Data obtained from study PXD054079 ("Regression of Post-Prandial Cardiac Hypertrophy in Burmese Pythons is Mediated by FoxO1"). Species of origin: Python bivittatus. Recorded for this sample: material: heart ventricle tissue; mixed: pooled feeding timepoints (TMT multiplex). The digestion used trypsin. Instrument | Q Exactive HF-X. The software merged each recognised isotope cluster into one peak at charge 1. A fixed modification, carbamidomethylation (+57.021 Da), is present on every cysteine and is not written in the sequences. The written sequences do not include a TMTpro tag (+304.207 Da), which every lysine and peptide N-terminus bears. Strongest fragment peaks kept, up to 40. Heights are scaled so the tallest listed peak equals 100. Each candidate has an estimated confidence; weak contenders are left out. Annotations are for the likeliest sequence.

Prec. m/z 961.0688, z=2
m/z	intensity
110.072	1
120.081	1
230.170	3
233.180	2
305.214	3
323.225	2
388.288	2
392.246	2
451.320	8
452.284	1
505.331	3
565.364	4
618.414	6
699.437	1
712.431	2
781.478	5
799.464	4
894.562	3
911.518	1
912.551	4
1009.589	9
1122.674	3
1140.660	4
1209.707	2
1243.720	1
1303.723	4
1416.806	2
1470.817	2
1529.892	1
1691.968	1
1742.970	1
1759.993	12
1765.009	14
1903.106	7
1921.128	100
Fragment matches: 120.08 [immonium F] | 305.21 [cleaved tag] | 392.25 [b1+] | 451.32 [y1+] | 505.33 [b2+] | 565.36 [y2+] | 618.41 [b3+] | 712.43 [y3+] | 781.48 [b4+] | 799.46 [y4+] | 894.56 [b5+] | 912.55 [y5+] | 1009.59 [b6+] | 1122.67 [b7+] | 1140.66 [y7+] | 1209.71 [b8+] | 1303.72 [y8+] | 1416.81 [y9+] | 1470.82 [b10+] | 1529.89 [y10+] | 1921.13 [parent+]
Sequence: SLLYLDLSFNK, probability 0.99
Formula: C78[13C]14H147N15[15N]4O24 | Calculated mass: 1920.1217 Da | Mass error: +0.7 ppm | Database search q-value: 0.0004 | Protein's organism: Python bivittatus | Order not shown by the fragments: none